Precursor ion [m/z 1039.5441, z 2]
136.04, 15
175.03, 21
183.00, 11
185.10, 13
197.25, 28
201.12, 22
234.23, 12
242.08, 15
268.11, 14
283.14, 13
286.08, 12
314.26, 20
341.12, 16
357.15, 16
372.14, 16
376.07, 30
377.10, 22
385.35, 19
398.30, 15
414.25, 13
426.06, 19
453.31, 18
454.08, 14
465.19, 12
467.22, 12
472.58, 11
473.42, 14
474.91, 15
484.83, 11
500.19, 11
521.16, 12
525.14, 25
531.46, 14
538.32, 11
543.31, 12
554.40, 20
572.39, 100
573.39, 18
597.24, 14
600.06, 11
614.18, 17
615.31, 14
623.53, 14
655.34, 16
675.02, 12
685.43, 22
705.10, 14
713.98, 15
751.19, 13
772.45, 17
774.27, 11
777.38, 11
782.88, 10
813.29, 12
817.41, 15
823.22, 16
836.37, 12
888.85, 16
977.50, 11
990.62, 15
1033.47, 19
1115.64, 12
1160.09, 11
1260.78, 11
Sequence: AELAASAAASSATGFSIPVAASK (near certain)
Modifications: none; Chemical formula: C90H148N24O32; Calculated mass: 2077.0691 Da; Matched intensity: 26%; Bonds covered: 7 of 22; Neutral mass: 2077.074 Da; Order not fixed by the main ion series: A1-E2, A5-S6, A7-F15, S16-I17, P18-A21, S22-K23
Explained peaks: y2 = 234.23 | y6 = 572.39 | y8 = 772.45 | b2 = 201.12 | b3 = 314.26 | b4 = 385.35 | b6 = 543.31 | y6-H2O = 554.40 | a4 = 357.15 | b8 or y7 = 685.43 | y6 isotope = 573.39

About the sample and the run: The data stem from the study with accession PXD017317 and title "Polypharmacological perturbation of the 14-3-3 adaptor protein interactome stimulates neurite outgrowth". The sample material stems from Rattus norvegicus. Sample conditions: material: cortical neuron lysate; time: 7 days in vitro; extract: GST-14-3-3 epsilon pull-down. The sample was digested using trypsin. Run on Orbitrap Fusion. Fragment tolerance: 0.5 m/z.